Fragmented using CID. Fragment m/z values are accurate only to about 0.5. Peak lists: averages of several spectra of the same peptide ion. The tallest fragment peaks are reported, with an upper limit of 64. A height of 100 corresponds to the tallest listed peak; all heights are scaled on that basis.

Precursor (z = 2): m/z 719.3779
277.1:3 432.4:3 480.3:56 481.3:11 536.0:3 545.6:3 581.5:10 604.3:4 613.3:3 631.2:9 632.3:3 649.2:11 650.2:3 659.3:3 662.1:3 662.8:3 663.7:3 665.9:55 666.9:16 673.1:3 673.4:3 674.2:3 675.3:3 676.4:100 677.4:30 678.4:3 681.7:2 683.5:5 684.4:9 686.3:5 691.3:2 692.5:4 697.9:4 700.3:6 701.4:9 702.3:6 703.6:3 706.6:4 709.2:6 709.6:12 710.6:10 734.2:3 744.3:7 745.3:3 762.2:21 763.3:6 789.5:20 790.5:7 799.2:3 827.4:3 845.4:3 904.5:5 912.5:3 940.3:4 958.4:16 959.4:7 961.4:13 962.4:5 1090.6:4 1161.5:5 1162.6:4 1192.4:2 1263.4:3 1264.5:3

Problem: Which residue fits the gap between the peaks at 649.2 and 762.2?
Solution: The difference is 113.0, which corresponds to leucine or isoleucine (L/I), residue mass 113.1.

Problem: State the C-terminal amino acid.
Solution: R = arginine.

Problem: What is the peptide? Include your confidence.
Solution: LYAEGDIPVPHAR
Est. probability: 0.99

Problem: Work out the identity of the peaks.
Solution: 277.1: b2; 480.3: y4; 481.3: y4 13C; 581.5: y11++; 631.2: b6-H2O; 632.3: b6-H2O 13C; 649.2: b6; 650.2: b6 13C; 659.3: y6-NH3; 662.8: y12++; 676.4: y6; 677.4: y6 13C; 744.3: b7-H2O; 745.3: b7-H2O 13C; 762.2: b7; 763.3: b7 13C; 789.5: y7; 790.5: y7 13C; 904.5: y8; 940.3: b9-H2O; 958.4: b9; 959.4: b9 13C; 961.4: y9; 962.4: y9 13C; 1090.6: y10; 1161.5: y11; 1162.6: y11 13C; 1192.4: b11

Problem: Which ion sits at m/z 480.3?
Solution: That peak, m/z 480.3, is y4: the last 4 residues (PHAR), charge 1+.